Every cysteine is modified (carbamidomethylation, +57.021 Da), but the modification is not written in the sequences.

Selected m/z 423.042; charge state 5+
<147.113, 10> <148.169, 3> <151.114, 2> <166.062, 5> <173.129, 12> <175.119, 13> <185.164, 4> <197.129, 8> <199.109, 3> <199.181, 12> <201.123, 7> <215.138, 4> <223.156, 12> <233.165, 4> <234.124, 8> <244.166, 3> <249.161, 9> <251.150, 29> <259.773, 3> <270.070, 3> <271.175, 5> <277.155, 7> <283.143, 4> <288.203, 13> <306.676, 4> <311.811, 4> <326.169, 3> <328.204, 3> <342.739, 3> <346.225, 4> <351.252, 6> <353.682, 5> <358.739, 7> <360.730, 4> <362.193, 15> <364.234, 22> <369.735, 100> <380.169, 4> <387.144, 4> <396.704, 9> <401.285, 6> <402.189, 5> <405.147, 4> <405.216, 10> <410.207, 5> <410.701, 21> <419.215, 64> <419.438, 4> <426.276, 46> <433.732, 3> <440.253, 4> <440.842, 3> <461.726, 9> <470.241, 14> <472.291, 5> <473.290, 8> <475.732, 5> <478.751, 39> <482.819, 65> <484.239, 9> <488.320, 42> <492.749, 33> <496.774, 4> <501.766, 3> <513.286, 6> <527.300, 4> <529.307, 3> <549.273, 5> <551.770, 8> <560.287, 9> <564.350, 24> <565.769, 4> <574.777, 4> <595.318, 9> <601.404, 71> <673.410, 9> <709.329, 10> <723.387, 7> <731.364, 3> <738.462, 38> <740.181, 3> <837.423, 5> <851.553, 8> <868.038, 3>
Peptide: KSLEHQNFYLLHLSLLR [99%]
Modifications: none | Formula: C98H155N27O25 | Calculated mass: 2110.1687 Da
Fragment ions:
175.12 → y1
288.20 → y2
401.29 → y3
488.32 → y4
601.40 → y5
738.46 → y6
369.74 → y6++
851.55 → y7
426.28 → y7++
482.82 → y8++
564.35 → y9++
595.32 → b5
199.11 → b5+++
362.19 → b6++
837.42 → b7
419.22 → b7++
492.75 → b8++
271.18 → y2-NH3
360.73 → y6-H2O++
440.25 → b4-H2O
353.68 → b6-NH3++
410.21 → b7-H2O++
410.70 → b7-NH3++
484.24 → b8-NH3++
565.77 → b9-NH3++
419.44 → precursor-H2O^5
173.13 → internal SL-CO
201.12 → internal SL
223.16 → internal LH-CO
249.16 → internal YL-CO
251.15 → internal LH
277.16 → internal YL
364.23 → internal LLH
380.17 → internal HQN
527.30 → internal YLLH

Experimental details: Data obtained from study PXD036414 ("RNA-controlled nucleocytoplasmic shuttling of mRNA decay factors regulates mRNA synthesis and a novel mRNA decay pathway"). The sample is from Saccharomyces cerevisiae. Sample details: treatment: anti-FLAG pull-down (bait Xrn1-FLAG); extract: SDS-PAGE in-gel tryptic digest. Digestion of the proteins employed trypsin. The peptide ions were fragmented by HCD; the mass spectrometer was Q Exactive.